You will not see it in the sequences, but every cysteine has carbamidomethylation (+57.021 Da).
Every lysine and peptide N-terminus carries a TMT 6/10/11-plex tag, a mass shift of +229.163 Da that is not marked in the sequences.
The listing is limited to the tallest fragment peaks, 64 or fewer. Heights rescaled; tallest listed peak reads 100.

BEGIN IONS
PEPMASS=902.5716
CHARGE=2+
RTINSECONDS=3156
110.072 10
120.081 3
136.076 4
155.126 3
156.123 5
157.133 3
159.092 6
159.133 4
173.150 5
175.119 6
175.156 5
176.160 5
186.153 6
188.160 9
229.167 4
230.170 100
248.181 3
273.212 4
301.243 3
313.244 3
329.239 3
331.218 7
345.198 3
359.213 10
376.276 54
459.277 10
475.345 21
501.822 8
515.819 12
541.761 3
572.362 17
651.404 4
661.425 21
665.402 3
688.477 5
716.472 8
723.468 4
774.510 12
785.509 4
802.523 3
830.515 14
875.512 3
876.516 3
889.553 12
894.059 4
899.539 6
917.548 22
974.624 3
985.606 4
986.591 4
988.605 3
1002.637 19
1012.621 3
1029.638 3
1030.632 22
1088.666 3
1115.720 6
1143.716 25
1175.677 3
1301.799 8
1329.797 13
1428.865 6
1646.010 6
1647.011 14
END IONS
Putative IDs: {"EKNSILWVK": "almost certain, 99%"}
Mass error: +3.3 ppm; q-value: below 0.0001; Species: Mus musculus
Assignments: W immonium = 159.09; whole tag = 230.17; a1 = 331.22; b1 = 359.21; y1 = 376.28; b4 2+ = 459.28; y2 = 475.35; b5 2+ = 515.82; b6 2+ = 572.36; y3 = 661.43; b7 2+ = 665.40; a2 = 688.48; b2 = 716.47; y8 2+ = 723.47; y4 = 774.51; a3 = 802.52; b3 = 830.52; a4 = 889.55; prec-NH3 2+ = 894.06; b4-H2O = 899.54; b4 = 917.55; y6 = 974.62; a5 = 1002.64; b5-H2O = 1012.62; b5 = 1030.63; y7 = 1088.67; a6 = 1115.72; b6 = 1143.72; a7 = 1301.80; b7 = 1329.80; b8 = 1428.87

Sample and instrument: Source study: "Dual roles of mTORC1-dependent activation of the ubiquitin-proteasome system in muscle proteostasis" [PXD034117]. Organism(s): Mus musculus. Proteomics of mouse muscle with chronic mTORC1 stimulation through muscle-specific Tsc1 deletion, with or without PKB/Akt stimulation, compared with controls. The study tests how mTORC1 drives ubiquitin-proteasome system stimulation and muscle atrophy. Recorded for this sample: material: skeletal muscle. Digest: trypsin. Acquisition was done on Q Exactive HF.